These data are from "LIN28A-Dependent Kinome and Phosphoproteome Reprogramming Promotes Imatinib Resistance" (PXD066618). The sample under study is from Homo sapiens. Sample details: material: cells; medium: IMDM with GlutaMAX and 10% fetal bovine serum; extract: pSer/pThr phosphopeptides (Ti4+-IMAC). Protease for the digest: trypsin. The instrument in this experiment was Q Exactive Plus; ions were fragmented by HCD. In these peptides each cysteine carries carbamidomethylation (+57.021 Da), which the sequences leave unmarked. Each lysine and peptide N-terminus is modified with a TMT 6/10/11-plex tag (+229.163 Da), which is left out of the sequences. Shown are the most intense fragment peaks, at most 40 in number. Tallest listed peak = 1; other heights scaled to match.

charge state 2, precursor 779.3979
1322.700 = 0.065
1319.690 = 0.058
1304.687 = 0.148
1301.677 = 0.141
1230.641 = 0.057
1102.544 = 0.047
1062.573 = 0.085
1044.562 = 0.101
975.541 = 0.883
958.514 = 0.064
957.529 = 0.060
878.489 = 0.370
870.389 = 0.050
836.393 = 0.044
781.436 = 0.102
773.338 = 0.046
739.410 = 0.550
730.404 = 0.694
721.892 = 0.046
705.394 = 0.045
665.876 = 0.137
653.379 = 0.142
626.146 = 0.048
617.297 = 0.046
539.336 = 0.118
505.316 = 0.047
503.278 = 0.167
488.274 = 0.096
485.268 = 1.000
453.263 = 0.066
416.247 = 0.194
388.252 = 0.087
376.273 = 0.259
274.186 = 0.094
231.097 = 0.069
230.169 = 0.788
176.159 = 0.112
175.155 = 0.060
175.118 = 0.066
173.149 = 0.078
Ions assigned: 376.273 y1 +K; 539.336 y2 +Y; 653.379 y3 +N; 781.436 y4 +Q; 878.489 y5 +P; 975.541 y6 +P; 488.274 y6++; 416.247 b1 +W; 958.514 y6-NH3; 1044.562 y7-H3PO4; 485.268 b2-H3PO4; 388.252 a1; 730.404 prec-H3PO4++; 230.169 whole tag
Potential peptides:
1. WS[+79.9663]PPQNYK	almost certain
Mods: phosphorylation on S2
Formula: C64[13C]8H107N14[15N]2O20P
Error: +1.2 ppm
Intensity explained: 67%
Backbone bonds with an ion: 7 of 7
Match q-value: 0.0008
From protein: Abscission/NoCut checkpoint regulator (ZFYVE19, Q96K21)
Position in protein: 143-150
Organism: Homo sapiens